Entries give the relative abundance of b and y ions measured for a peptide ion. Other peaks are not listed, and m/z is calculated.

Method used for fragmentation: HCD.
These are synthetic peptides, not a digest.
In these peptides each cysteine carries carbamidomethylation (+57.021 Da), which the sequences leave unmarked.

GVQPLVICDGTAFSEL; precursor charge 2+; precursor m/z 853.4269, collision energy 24
132.102;0.04 [y1]
157.097;0.07 [b2]
261.145;0.08 [y2]
285.156;0.29 [b3]
348.177;0.15 [y3]
382.208;0.04 [b4]
495.245;0.10 [y4]
495.293;0.17 [b5]
566.282;0.04 [y5]
594.361;1.00 [b6]
667.330;0.27 [y6]
707.445;0.37 [b7]
839.378;0.09 [y8]
867.476;0.07 [b8]
999.409;0.33 [y9]
1112.493;0.67 [y10]
1140.572;0.07 [b11]
1211.609;0.19 [b12]
1358.677;0.11 [b13]
1421.698;0.17 [y13]
1445.709;0.22 [b14]

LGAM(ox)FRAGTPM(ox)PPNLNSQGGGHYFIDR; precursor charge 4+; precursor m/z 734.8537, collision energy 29
171.113;0.05 [b2]
175.119;0.12 [y1]
242.150;0.03 [b3]
425.714;0.02 [y6^2+]
461.234;0.04 [b9^2+]
509.761;0.05 [b10^2+]
511.246;0.02 [y9^2+]
550.298;0.03 [y4]
558.938;0.06 [y15^3+]
575.275;0.02 [y10^2+]
583.278;0.16 [b11^2+]
591.289;0.74 [y16^3+]
618.791;0.05 [y11^2+]
672.651;0.13 [y18^3+]
675.813;0.04 [y12^2+]
692.355;0.04 [b6]
713.362;0.10 [y5]
732.355;0.02 [y13^2+]
789.376;0.06 [y14^2+]
837.903;0.20 [y15^2+]
850.421;0.07 [y6]
886.429;1.00 [y16^2+]
907.442;0.03 [y7]
921.461;0.19 [b9]
964.464;0.03 [y8]
1018.514;0.03 [b10]
1021.485;0.07 [y9]
1149.544;0.04 [y10]
1165.549;0.09 [b11]

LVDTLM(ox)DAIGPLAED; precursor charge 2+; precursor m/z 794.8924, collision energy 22
134.045;0.02 [y1]
213.160;0.03 [b2]
263.087;0.20 [y2]
334.124;0.19 [y3]
429.234;0.02 [b4]
542.318;0.03 [b5]
544.261;0.24 [y5]
601.283;1.00 [y6]
689.354;0.09 [b6]
714.367;0.15 [y7]
785.404;0.14 [y8]
804.381;0.05 [b7]
875.418;0.26 [b8]
900.431;0.04 [y9]
988.502;0.57 [b9]
1045.523;0.21 [b10]
1047.466;0.04 [y10]
1142.576;0.03 [b11]
1255.660;0.16 [b12]
1326.697;0.14 [b13]

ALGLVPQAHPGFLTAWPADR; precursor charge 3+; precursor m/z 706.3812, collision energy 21
175.119;0.01 [y1]
185.128;0.10 [b2]
242.150;0.06 [b3]
355.234;0.14 [b4]
408.704;0.01 [y7^2+]
454.302;0.20 [b5]
458.236;0.03 [y4]
615.817;0.01 [y11^2+]
644.315;0.02 [y5]
651.372;0.01 [b13^2+]
684.346;0.01 [y12^2+]
715.352;0.01 [y6]
719.865;0.01 [y13^2+]
737.414;0.01 [b15^2+]
783.894;0.01 [y14^2+]
816.400;0.01 [y7]
830.454;0.01 [b16^2+]
832.421;1.00 [y15^2+]
881.955;0.25 [y16^2+]
887.510;0.01 [b9]
914.499;0.01 [b18^2+]
929.484;0.01 [y8]
938.497;0.03 [y17^2+]
967.008;0.38 [y18^2+]
1230.627;0.02 [y11]
1301.736;0.01 [b13]

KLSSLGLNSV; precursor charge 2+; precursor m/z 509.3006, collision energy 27
118.086;0.31 [y1]
205.118;0.81 [y2]
242.186;0.11 [b2]
319.161;0.23 [y3]
329.218;0.13 [b3]
350.224;0.04 [b7^2+]
407.245;0.12 [b8^2+]
416.250;0.07 [b4]
432.245;0.02 [y4]
450.761;0.58 [b9^2+]
489.267;0.08 [y5]
529.334;0.41 [b5]
586.356;0.35 [b6]
602.351;0.04 [y6]
689.383;0.03 [y7]
699.440;0.90 [b7]
776.415;0.04 [y8]
813.483;1.00 [b8]
900.515;0.51 [b9]

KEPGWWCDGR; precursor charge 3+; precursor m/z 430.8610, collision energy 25
175.119;0.17 [y1]
232.140;0.25 [y2]
254.103;0.16 [y4^2+]
258.145;0.07 [b2]
299.653;0.03 [b5^2+]
392.692;0.03 [b6^2+]
412.219;0.21 [b4]
507.198;1.00 [y4]
517.219;0.14 [y8^2+]
598.298;0.45 [b5]
693.277;0.28 [y5]
784.378;0.05 [b6]

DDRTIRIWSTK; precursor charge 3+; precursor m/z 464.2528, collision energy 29
147.113;0.78 [y1]
231.061;0.02 [b2]
248.160;0.09 [y2]
335.193;0.05 [y3]
379.201;0.12 [b6^2+]
502.798;0.07 [y8^2+]
521.272;0.08 [y4]
528.783;0.15 [b8^2+]
572.299;0.44 [b9^2+]
622.823;1.00 [b10^2+]
634.356;0.05 [y5]

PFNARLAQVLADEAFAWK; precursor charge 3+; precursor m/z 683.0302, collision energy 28
147.113;0.12 [y1]
245.128;0.16 [b2]
333.192;0.19 [y2]
359.171;0.05 [b3]
385.719;0.07 [b7^2+]
404.229;0.12 [y3]
449.748;0.87 [b8^2+]
499.283;0.90 [b9^2+]
525.766;0.07 [y9^2+]
551.298;0.28 [y4]
555.825;0.30 [b10^2+]
586.310;0.05 [b5]
591.343;0.13 [b11^2+]
622.335;0.16 [y5]
648.857;0.16 [b12^2+]
699.394;0.05 [b6]
713.378;0.10 [b13^2+]
748.896;0.12 [b14^2+]
751.377;0.20 [y6]
770.431;0.11 [b7]
809.441;0.15 [y14^2+]
822.431;0.02 [b15^2+]
844.960;0.10 [y15^2+]
866.404;0.51 [y7]
898.489;0.45 [b8]
901.981;0.58 [y16^2+]
937.441;1.00 [y8]
975.515;0.27 [y17^2+]
997.558;0.41 [b9]
1050.526;0.40 [y9]
1110.642;0.06 [b10]
1149.594;0.08 [y10]

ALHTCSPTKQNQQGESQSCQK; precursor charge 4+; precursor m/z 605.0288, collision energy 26
147.113;0.05 [y1]
185.128;0.01 [b2]
261.621;0.01 [y4^2+]
275.171;0.04 [y2]
322.187;0.08 [b3]
325.650;0.02 [y5^2+]
335.652;0.11 [b6^2+]
369.166;0.19 [y6^2+]
413.536;0.10 [b11^3+]
423.235;0.02 [b4]
433.687;0.04 [y7^2+]
434.703;0.04 [b8^2+]
435.202;0.15 [y3]
456.223;0.40 [b12^3+]
498.909;0.18 [b13^3+]
517.916;0.27 [b14^3+]
522.234;0.57 [y4]
526.227;0.07 [y9^2+]
560.930;0.05 [b15^3+]
562.779;0.08 [b10^2+]
583.266;0.10 [b5]
583.272;0.10 [y15^3+]
589.941;0.07 [b16^3+]
612.283;0.02 [y16^3+]
619.801;0.42 [b11^2+]
650.293;0.29 [y5]
661.638;0.02 [b18^3+]
670.298;0.25 [b6]
683.830;0.60 [b12^2+]
737.325;1.00 [y6]
747.860;0.26 [b13^2+]
767.350;0.07 [b7]
775.355;0.02 [y13^2+]
776.370;0.25 [b14^2+]
840.892;0.23 [b15^2+]
866.367;0.32 [y7]
868.398;0.09 [b8]
874.405;0.02 [y15^2+]
884.408;0.04 [b16^2+]
923.389;0.86 [y8]
996.493;0.04 [b9]
1051.447;0.08 [y9]

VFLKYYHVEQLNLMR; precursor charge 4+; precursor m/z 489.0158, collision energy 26
175.119;0.17 [y1]
210.125;0.05 [y3^2+]
247.144;0.13 [b2]
267.147;0.02 [y4^2+]
306.159;0.35 [y2]
323.689;0.02 [y5^2+]
360.228;0.04 [b3]
419.243;0.43 [y3]
436.564;0.02 [b10^3+]
476.258;0.10 [b7^2+]
525.792;0.06 [b8^2+]
533.286;0.40 [y4]
590.313;0.25 [b9^2+]
654.343;1.00 [b10^2+]
710.885;0.20 [b11^2+]
767.906;0.11 [b12^2+]
951.509;0.05 [b7]
1179.620;0.01 [b9]

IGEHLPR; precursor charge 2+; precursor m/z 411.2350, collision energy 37
171.113;0.15 [b2]
175.119;0.41 [y1]
261.661;0.95 [y4^2+]
272.172;1.00 [y2]
300.155;0.01 [b3]
326.182;0.04 [y5^2+]
354.693;0.30 [y6^2+]
385.256;0.72 [y3]
437.214;0.26 [b4]
522.315;0.73 [y4]
550.298;0.02 [b5]
651.357;0.14 [y5]
708.379;0.86 [y6]